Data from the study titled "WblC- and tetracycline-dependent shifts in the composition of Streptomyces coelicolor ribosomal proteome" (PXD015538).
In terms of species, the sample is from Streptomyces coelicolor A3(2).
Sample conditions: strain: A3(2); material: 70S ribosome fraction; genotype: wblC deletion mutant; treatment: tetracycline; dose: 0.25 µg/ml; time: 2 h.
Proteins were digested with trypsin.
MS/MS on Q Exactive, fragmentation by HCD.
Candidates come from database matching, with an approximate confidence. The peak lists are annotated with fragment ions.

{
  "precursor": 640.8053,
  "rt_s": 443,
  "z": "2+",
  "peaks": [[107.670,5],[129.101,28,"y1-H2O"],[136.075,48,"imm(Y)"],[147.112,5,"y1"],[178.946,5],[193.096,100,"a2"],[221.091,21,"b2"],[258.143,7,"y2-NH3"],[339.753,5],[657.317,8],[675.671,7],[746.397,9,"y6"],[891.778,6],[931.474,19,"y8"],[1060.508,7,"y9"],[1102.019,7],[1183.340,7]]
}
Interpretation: GYEGQDEKVQK
P(correct): 0.90
Modified residues: none
Bond coverage: 4 of 10
Protein: DNA-directed RNA polymerase subunit beta' (rpoC, Q8CJT1)
Residues: 743-753
Species: Streptomyces coelicolor
Observed mass: 1279.596 Da
Residues whose order the peaks leave open: G1-Y2, G4-Q5, D6-Q10